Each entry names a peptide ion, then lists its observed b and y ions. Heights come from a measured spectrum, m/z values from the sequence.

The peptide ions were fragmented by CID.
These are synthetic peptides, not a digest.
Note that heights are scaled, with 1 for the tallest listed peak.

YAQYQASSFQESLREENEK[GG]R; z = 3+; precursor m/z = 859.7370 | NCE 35
330.675 <0.02>[y4++] 363.166 <0.14>[b3+] 417.257 <0.04>[y2+] 526.230 <0.11>[b4+] 537.768 <0.06>[y7++] 594.310 <0.02>[y8++] 637.826 <0.11>[y9++] 654.288 <0.10>[b5+] 660.342 <0.03>[y4+] 702.347 <0.06>[y10++]
725.325 <0.10>[b6+] 766.377 <0.07>[y11++] 789.385 <0.01>[y5+] 812.357 <0.04>[b7+] 830.392 <0.04>[b14++] 839.911 <0.17>[y12++] 883.427 <0.33>[y13++] 918.428 <0.07>[y6+] 926.943 <1.00>[y14++] 959.434 <0.02>[b16++]
962.461 <0.62>[y15++] 1026.491 <0.81>[y16++] 1046.458 <0.01>[b9+] 1080.977 <0.03>[b18++] 1108.022 <0.53>[y17++] 1172.052 <0.22>[y18++] 1174.516 <0.01>[b10+] 1207.570 <0.04>[y19++]

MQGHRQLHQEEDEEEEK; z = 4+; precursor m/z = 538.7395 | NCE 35
260.106 <0.05>[b2+] 276.155 <0.10>[y2+] 369.677 <0.02>[b6++] 372.854 <0.05>[b9+++] 389.659 <0.01>[y6++] 405.198 <0.04>[y3+] 415.868 <0.18>[b10+++] 426.219 <0.02>[b7++] 454.187 <0.02>[b4+] 458.883 <0.20>[b11+++]
472.204 <0.01>[y11+++] 494.748 <0.28>[b8++] 497.225 <0.13>[b12+++] 514.890 <0.03>[y12+++] 558.778 <0.08>[b9++] 566.924 <0.03>[y13+++] 582.731 <0.03>[y9++] 583.253 <0.10>[b14+++] 612.610 <0.06>[y14+++] 623.299 <0.06>[b10++]
626.267 <0.18>[b15+++] 631.617 <1.00>[y15+++] 651.260 <0.03>[y10++] 663.283 <0.15>[y5+] 669.282 <0.10>[b16+++] 674.303 <0.62>[y16+++] 687.820 <0.08>[b11++] 707.802 <0.01>[y11++] 745.334 <0.18>[b12++] 771.831 <0.01>[y12++]
778.310 <0.13>[y6+] 809.855 <0.16>[b13++] 851.430 <0.02>[b7+] 874.376 <0.14>[b14++] 907.353 <0.08>[y7+] 938.898 <0.03>[b15++] 1036.395 <0.03>[y8+]

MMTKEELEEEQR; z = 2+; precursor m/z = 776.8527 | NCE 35
263.088 <0.04>[b2+] 303.178 <0.20>[y2+] 364.136 <0.07>[b3+] 402.198 <0.02>[y6++] 432.220 <0.15>[y3+] 492.231 <0.06>[b4+] 561.263 <0.46>[y4+] 595.288 <0.32>[y9++] 621.273 <0.21>[b5+] 625.768 <0.02>[b10++]
645.812 <0.95>[y10++] 689.797 <0.02>[b11++] 690.305 <0.52>[y5+] 711.332 <0.19>[y11++] 750.316 <0.24>[b6+] 803.389 <0.42>[y6+] 863.400 <0.23>[b7+] 932.432 <0.61>[y7+] 992.443 <0.15>[b8+] 1061.475 <1.00>[y8+]
1121.485 <0.10>[b9+] 1189.570 <0.17>[y9+] 1250.528 <0.14>[b10+] 1290.617 <0.17>[y10+] 1378.587 <0.09>[b11+] 1421.658 <0.02>[y11+]